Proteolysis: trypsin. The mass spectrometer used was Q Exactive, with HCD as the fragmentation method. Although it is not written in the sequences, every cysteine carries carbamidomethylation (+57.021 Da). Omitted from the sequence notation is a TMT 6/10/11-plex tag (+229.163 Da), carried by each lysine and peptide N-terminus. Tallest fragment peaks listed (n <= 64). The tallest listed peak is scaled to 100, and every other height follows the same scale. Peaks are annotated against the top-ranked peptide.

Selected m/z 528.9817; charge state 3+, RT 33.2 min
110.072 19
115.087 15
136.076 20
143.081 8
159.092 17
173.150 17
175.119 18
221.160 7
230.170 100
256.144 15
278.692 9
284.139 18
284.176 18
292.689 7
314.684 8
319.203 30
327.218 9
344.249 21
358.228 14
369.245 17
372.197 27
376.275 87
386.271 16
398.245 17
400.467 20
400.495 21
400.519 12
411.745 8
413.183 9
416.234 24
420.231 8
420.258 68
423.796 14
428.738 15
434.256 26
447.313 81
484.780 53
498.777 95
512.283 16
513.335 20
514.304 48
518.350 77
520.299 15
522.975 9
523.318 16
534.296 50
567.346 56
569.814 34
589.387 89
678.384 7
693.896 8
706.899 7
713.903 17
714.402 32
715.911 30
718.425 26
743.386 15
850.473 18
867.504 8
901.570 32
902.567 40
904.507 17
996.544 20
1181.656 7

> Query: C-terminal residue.
Lysine (K)

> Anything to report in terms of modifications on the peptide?
Modifications to report: none.

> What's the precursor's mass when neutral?
Neutral mass = 3 × (m/z − 1.00728) = 1583.923 Da.

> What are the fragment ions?
  230.170 cleaved tag
  498.777 b6^2+
  589.387 y4
  376.275 y1
  447.313 y2
  518.350 y3
  567.346 b3-NH3
  534.296 b7^2+
  569.814 b8^2+
  434.256 b5^2+
  718.425 y5
  996.544 b6
  850.473 b5-NH3
  284.139 internal PW
  284.176 b3-NH3^2+
  904.507 y6
  159.092 imm(W)
  386.271 b1
  256.144 internal PW-CO
  115.087 internal AA-CO
  522.975 precursor-H2O^3+
  413.183 internal PWE
  867.504 b5
  143.081 internal AA
  292.689 b3^2+
  1181.656 y9-H2O

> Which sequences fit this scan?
{"RPTPWEAAAK": "secure, 99%"}